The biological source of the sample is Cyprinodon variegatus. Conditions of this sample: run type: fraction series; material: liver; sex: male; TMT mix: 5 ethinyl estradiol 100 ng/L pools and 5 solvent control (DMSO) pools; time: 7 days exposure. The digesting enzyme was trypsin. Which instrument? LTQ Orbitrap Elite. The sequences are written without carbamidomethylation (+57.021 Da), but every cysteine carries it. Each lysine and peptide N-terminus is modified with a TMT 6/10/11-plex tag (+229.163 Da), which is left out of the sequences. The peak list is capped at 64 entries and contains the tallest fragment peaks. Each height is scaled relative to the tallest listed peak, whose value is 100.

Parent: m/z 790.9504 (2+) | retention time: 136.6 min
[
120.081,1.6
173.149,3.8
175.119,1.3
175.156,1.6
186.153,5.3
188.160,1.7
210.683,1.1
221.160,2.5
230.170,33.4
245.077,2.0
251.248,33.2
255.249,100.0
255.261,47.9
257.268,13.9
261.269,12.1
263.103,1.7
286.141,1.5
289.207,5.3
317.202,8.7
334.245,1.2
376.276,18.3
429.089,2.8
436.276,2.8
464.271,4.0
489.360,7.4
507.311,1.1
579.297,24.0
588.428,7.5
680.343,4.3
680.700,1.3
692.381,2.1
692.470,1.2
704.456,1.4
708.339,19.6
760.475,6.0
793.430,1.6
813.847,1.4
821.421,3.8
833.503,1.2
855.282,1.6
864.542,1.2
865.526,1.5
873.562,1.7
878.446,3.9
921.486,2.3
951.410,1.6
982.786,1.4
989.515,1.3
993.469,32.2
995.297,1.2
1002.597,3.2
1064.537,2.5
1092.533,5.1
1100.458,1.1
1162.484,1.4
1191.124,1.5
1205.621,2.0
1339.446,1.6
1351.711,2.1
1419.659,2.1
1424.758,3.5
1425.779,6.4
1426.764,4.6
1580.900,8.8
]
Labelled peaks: 376.276 y1 +K, 489.360 y2 +I, 588.428 y3 +V, 760.475 y5 +GD, 873.562 y6 +L, 1002.597 y7 +E, 317.202 b1 +S, 464.271 b2 +F, 579.297 b3 +D, 708.339 b4 +E, 821.421 b5 +L, 878.446 b6 +G, 993.469 b7 +D, 1092.533 b8 +V, 1205.621 b9 +I, 289.207 a1, 436.276 a2, 680.343 a4, 793.430 a5, 1580.900 p, 286.141 int(LGD), 120.081 F immonium, 230.170 whole tag
Top hit: SFDELGDVIK
Certainty: 99%
Modifications: only the fixed ones; Monoisotopic mass: 1579.8863 Da; Share of listed intensity explained: 42%; Measured neutral mass: 1579.886 Da